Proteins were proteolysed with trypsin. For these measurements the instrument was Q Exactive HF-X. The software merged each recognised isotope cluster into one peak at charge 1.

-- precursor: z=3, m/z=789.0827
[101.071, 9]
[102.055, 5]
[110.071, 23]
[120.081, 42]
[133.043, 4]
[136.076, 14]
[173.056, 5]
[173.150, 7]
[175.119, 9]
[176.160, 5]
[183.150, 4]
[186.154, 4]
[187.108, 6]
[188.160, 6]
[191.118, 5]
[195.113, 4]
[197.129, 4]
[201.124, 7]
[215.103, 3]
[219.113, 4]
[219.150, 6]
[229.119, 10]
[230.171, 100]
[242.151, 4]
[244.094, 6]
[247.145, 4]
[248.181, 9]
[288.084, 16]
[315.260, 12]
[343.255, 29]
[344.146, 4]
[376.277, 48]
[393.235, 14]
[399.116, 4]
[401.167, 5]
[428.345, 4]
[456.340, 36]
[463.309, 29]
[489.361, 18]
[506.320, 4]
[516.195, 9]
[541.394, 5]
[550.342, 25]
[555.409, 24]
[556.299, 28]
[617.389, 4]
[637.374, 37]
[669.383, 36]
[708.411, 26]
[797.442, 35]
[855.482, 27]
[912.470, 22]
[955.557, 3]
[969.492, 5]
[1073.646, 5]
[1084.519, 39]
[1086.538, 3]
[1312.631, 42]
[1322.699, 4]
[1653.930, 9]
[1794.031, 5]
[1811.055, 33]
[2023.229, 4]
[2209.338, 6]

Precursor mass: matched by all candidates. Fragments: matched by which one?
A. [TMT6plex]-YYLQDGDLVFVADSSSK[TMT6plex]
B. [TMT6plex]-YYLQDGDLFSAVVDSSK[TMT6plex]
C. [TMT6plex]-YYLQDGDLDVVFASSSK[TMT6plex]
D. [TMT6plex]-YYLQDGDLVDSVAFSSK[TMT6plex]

Candidate C.

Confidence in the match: very strong, 99%
Peak annotations: 101.071 immonium Q, 120.081 immonium F, 136.076 immonium Y, 173.056 int(DG), 187.108 int(DV-CO), 191.118 int(FA-CO), 201.124 int(DL-CO), 215.103 int(DV), 219.113 int(FA), 219.150 int(VF-CO), 229.119 int(DL), 230.171 tag ion, 242.151 int(LQ), 244.094 int(QD), 247.145 int(VF), 288.084 int(DGD), 344.146 int(DLD), 376.277 y1, 393.235 b1, 401.167 int(DGDL), 463.309 y2, 550.342 y3, 556.299 b2, 637.374 y4, 669.383 b3, 708.411 y5, 797.442 b4, 855.482 y6, 912.470 b5, 969.492 b6, 1084.519 b7, 1312.631 b9